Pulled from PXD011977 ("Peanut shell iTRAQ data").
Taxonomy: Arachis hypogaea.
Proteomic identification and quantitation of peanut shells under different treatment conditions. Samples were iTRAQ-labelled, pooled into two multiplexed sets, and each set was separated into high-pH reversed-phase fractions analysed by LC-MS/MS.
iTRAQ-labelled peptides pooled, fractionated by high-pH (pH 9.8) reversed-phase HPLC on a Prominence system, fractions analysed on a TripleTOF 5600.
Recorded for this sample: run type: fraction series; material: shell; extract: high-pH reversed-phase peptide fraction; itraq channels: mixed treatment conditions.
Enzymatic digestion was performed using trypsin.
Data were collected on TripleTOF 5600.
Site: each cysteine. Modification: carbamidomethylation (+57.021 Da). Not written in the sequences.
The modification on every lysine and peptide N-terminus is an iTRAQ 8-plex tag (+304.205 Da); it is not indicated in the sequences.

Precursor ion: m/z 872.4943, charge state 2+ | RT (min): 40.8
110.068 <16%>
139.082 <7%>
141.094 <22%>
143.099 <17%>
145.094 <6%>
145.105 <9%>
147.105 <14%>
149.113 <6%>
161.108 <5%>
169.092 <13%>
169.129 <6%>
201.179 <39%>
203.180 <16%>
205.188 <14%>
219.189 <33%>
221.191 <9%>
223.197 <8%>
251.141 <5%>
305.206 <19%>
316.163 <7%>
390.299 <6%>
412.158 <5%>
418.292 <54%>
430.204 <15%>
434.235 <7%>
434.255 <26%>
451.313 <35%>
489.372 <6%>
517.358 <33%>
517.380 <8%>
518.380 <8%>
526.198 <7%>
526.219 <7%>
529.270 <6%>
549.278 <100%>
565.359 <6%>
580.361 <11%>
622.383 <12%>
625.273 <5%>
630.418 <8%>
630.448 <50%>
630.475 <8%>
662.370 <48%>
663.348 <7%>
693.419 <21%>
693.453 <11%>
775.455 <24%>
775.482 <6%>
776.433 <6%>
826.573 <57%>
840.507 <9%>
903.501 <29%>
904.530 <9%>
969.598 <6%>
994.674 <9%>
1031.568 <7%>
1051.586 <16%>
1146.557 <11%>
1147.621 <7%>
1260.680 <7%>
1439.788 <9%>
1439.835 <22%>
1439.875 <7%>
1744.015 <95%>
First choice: EDIIQFIEK isolated at M+1 (very likely, 90%)
Chemical formula: C66[13C]14H131N17[15N]2O23 | Theoretical neutral mass: 1742.0076 Da | Matched intensity: 26% | Bonds covered: 8 of 8
Explained peaks: 549.278 (b2+) | 662.370 (b3+) | 451.313 (y1+) | 903.501 (b5+) | 434.255 (b1+) | 775.455 (b4+) | 693.453 (y3+) | 580.361 (y2+) | 840.507 (y4+)